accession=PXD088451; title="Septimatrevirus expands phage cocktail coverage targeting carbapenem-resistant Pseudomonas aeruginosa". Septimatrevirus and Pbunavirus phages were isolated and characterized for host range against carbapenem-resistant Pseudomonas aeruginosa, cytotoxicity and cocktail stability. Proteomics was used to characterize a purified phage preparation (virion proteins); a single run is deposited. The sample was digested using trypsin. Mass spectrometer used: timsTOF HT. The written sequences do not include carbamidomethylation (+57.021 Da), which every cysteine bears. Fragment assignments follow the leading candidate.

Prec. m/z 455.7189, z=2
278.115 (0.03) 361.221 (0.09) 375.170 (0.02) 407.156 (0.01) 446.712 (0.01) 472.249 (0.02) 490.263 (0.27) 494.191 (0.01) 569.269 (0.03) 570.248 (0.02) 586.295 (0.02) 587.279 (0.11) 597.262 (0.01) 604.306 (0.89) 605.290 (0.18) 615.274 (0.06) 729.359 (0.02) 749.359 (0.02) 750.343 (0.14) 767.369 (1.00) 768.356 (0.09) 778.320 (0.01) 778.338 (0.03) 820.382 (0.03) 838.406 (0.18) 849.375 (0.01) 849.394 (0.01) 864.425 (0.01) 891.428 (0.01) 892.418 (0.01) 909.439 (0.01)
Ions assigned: none made
Proposed peptide: not identified
Measured neutral mass: 909.423 Da